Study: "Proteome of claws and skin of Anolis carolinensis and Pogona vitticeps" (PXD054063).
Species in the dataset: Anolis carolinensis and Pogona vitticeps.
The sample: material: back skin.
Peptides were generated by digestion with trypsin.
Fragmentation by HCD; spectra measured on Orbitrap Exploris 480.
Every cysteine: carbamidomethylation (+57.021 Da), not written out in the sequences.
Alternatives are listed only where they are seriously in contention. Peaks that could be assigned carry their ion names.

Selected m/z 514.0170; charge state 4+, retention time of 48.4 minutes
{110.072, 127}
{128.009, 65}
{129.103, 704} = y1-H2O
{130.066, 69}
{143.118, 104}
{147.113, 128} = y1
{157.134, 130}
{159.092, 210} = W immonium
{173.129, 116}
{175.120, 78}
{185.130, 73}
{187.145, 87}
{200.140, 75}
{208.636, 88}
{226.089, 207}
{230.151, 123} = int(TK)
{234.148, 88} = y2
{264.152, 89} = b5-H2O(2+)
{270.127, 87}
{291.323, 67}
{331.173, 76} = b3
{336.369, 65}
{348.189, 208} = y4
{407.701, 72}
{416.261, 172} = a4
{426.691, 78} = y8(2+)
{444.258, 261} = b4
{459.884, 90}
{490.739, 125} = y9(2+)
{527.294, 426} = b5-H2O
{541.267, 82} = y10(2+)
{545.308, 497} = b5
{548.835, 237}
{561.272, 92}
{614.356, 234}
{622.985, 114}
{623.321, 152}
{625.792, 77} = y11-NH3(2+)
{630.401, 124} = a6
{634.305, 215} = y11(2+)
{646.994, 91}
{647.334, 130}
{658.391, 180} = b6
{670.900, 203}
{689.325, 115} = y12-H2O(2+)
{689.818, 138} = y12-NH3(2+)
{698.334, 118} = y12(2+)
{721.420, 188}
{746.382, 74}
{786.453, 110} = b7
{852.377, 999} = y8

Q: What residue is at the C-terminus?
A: The residue is lysine (K).

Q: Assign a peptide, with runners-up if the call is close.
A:
- RSSITLQWTKPEYDGGSK, 99%

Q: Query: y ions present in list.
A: y1, y2, y4, y8, y9, y10, y11 and y12.

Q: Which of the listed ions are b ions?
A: b3, b4, b5, b6 and b7.